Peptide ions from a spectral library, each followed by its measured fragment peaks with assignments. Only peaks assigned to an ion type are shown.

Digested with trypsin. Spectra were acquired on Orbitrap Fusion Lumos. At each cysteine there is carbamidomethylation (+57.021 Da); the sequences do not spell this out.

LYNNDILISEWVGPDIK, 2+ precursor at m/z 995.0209
productMz:213.087, abundance:9, id:internal PD
productMz:227.174, abundance:7, id:internal IL
productMz:229.094, abundance:11, id:internal NN
productMz:249.159, abundance:31, id:a2
productMz:260.197, abundance:26, id:y2
productMz:270.109, abundance:22, id:internal GPD
productMz:277.155, abundance:9, id:b2
productMz:278.114, abundance:11, id:internal YN
productMz:326.171, abundance:5, id:internal PDI
productMz:342.204, abundance:4, id:internal DIL
productMz:343.161, abundance:10, id:internal NDI
productMz:344.120, abundance:29, id:internal NND
productMz:369.177, abundance:7, id:internal VGPD
productMz:383.192, abundance:12, id:internal GPDI
productMz:391.199, abundance:6, id:b3
productMz:403.161, abundance:13, id:internal SEW
productMz:454.265, abundance:8, id:y4-H2O
productMz:456.245, abundance:6, id:internal NDIL
productMz:457.206, abundance:9, id:internal NNDI
productMz:472.276, abundance:31, id:y4
productMz:502.229, abundance:6, id:internal SEWV
productMz:507.184, abundance:13, id:internal YNND
productMz:511.290, abundance:5, id:y5-H2O
productMz:529.298, abundance:100, id:y5
productMz:602.259, abundance:4, id:b5-H2O
productMz:603.244, abundance:15, id:b5-NH3
productMz:620.270, abundance:16, id:b5
productMz:628.366, abundance:30, id:y6
productMz:716.325, abundance:9, id:b6-NH3
productMz:814.444, abundance:25, id:y7
productMz:829.414, abundance:4, id:b7-NH3
productMz:943.491, abundance:6, id:y8
productMz:1030.520, abundance:50, id:y9
productMz:1143.603, abundance:37, id:y10
productMz:1256.689, abundance:44, id:y11
productMz:1369.767, abundance:8, id:y12
Conf.: 99%